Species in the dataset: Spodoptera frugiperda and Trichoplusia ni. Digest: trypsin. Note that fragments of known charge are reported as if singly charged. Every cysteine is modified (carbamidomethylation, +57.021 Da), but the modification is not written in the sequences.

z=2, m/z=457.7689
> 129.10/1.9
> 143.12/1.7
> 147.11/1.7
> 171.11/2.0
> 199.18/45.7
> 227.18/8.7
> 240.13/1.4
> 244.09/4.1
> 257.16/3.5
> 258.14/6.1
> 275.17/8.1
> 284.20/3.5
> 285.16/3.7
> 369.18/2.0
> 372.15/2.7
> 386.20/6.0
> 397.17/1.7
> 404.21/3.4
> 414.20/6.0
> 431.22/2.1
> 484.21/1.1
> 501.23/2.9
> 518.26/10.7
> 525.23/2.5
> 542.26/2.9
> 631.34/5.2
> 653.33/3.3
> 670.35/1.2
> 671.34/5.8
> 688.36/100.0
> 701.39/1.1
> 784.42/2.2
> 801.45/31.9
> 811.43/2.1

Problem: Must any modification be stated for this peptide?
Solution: None to report.

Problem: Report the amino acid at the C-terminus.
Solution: Residue: lysine (K).

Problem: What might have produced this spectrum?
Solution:
1. LLGLNEQK [99%]

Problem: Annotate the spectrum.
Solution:
y1-H2O	129.10
LG-CO internal	143.12
y1	147.11
LG internal	171.11
a2	199.18
b2	227.18
NE internal	244.09
y2-H2O	257.16
y2-NH3	258.14
y2	275.17
b3	284.20
GLN internal	285.16
NEQ internal	372.15
y3-H2O	386.20
y3	404.21
GLNE internal	414.20
y4-NH3	501.23
y4	518.26
y5	631.34
y6-H2O	670.35
y6-NH3	671.34
y6	688.36
y7-NH3	784.42
y7	801.45

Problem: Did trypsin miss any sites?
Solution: There are none.

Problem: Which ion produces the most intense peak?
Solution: The signal at m/z 688.36 is annotated y6: the last 6 residues (GLNEQK), charge 1+.